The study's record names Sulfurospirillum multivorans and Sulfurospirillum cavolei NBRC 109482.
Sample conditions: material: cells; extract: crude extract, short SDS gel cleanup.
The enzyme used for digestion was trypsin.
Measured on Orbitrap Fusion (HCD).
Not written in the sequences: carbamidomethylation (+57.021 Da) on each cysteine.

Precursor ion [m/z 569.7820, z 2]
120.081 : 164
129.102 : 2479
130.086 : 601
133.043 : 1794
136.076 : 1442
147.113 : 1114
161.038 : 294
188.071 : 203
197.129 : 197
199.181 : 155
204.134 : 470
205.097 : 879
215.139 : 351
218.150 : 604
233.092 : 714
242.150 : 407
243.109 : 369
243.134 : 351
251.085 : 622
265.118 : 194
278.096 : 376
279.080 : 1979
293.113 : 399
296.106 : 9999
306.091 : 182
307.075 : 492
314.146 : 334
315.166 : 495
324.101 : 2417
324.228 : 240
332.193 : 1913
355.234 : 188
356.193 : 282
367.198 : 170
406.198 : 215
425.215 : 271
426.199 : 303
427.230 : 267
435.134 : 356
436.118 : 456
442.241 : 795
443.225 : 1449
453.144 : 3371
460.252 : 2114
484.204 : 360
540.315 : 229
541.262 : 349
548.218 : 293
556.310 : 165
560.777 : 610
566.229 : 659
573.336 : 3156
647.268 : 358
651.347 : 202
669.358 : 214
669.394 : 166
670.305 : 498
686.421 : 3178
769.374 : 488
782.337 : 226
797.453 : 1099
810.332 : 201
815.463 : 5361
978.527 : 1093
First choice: CYELIQNAK [secure]
Modified residues: only the fixed ones | Bonds covered: 8 of 8 | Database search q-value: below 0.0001 | Species: Sulfurospirillum multivorans | Observed mass: 1137.549 Da
Ion assignments: [(129.10, "y1-H2O"), (130.09, "y1-NH3"), (133.04, "a1"), (136.08, "immonium Y"), (147.11, "y1"), (215.14, "int(EL-CO)"), (218.15, "y2"), (242.15, "int(IQ)"), (243.11, "int(QN)"), (243.13, "int(EL)"), (265.12, "int(YE-CO)"), (293.11, "int(YE)"), (296.11, "a2"), (306.09, "b2-H2O"), (314.15, "int(QNA)"), (315.17, "y3-NH3"), (324.10, "b2"), (332.19, "y3"), (355.23, "int(LIQ)"), (356.19, "int(IQN)"), (406.20, "int(YEL)"), (427.23, "int(IQNA)"), (435.13, "b3-H2O"), (442.24, "y4-H2O"), (443.23, "y4-NH3"), (453.14, "b3"), (460.25, "y4"), (548.22, "b4-H2O"), (556.31, "y5-NH3"), (560.78, "prec-H2O 2+"), (566.23, "b4"), (573.34, "y5"), (669.39, "y6-NH3"), (686.42, "y6"), (797.45, "y7-H2O"), (815.46, "y7"), (978.53, "y8")]